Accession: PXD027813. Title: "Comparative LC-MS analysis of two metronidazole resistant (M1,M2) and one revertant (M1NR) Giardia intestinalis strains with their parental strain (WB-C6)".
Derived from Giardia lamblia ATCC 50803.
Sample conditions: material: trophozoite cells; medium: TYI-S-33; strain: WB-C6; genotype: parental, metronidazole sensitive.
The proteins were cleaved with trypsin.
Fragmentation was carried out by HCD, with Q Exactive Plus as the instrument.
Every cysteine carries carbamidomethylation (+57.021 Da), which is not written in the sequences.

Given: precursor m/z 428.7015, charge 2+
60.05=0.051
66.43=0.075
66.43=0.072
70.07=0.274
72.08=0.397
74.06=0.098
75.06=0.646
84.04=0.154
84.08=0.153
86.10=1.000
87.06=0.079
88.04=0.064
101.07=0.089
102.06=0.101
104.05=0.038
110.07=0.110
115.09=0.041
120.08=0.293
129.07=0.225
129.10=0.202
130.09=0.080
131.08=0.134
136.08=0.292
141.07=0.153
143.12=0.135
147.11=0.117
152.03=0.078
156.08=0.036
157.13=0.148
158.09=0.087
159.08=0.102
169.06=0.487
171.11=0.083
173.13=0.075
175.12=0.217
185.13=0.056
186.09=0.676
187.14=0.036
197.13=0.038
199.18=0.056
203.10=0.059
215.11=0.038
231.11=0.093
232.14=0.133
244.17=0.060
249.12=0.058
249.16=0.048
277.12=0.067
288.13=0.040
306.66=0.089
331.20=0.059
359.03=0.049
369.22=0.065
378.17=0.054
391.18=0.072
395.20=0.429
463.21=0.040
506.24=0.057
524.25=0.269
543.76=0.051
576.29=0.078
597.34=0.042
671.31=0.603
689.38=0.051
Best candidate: GQFEYGR
ID confidence: 99%
Formula: C38H53N11O12 | Calculated monoisotopic mass: 855.3875 Da | Share of listed intensity explained: 41% | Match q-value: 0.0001 | Source protein: Phosphatidylinositol-4-phosphate 5-kinase (GL50803_002622, A8BQ84) | Residues: 136-142 | Taxon: Giardia intestinalis | Neutral mass: 855.388 Da | Residues whose order the peaks leave open: G1-Q2
Matched peaks:
60.05=0.051 unknown
66.43=0.075 unknown
66.43=0.072 unknown
70.07=0.274 unknown
72.08=0.397 unknown
74.06=0.098 unknown
75.06=0.646 unknown
84.04=0.154 imm. E-H2O
84.08=0.153 unknown
86.10=1.000 unknown
87.06=0.079 unknown
88.04=0.064 unknown
101.07=0.089 imm. Q
102.06=0.101 imm. E
104.05=0.038 unknown
110.07=0.110 unknown
115.09=0.041 unknown
120.08=0.293 imm. F
129.07=0.225 unknown
129.10=0.202 unknown
130.09=0.080 unknown
131.08=0.134 unknown
136.08=0.292 imm. Y
141.07=0.153 unknown
143.12=0.135 unknown
147.11=0.117 unknown
152.03=0.078 unknown
156.08=0.036 unknown
157.13=0.148 unknown
158.09=0.087 a2
159.08=0.102 unknown
169.06=0.487 b2-NH3
171.11=0.083 unknown
173.13=0.075 unknown
175.12=0.217 y1
185.13=0.056 unknown
186.09=0.676 b2
187.14=0.036 unknown
197.13=0.038 unknown
199.18=0.056 unknown
203.10=0.059 unknown
215.11=0.038 y2-NH3
231.11=0.093 unknown
232.14=0.133 y2
244.17=0.060 unknown
249.12=0.058 unknown
249.16=0.048 unknown
277.12=0.067 unknown
288.13=0.040 unknown
306.66=0.089 unknown
331.20=0.059 unknown
359.03=0.049 unknown
369.22=0.065 unknown
378.17=0.054 y3-NH3
391.18=0.072 y6-H2O²⁺
395.20=0.429 y3
463.21=0.040 unknown
506.24=0.057 y4-H2O
524.25=0.269 y4
543.76=0.051 unknown
576.29=0.078 unknown
597.34=0.042 unknown
671.31=0.603 y5
689.38=0.051 unknown